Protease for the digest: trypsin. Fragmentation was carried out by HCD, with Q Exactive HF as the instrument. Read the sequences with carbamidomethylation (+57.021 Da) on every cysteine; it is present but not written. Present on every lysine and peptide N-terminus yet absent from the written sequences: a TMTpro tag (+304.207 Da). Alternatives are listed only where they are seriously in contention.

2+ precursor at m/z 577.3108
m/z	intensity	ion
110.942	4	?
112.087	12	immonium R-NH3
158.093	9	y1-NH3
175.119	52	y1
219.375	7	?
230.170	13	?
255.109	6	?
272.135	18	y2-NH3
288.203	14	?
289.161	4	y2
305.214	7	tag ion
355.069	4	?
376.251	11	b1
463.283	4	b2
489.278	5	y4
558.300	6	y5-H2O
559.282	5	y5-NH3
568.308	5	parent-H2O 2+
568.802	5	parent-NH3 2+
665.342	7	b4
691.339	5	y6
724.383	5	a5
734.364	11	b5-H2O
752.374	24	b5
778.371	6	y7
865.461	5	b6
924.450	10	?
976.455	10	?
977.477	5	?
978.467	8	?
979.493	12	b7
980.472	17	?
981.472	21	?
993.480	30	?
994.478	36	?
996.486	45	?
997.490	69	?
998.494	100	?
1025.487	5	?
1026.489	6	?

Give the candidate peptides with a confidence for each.
ASDSSLNR [0.99]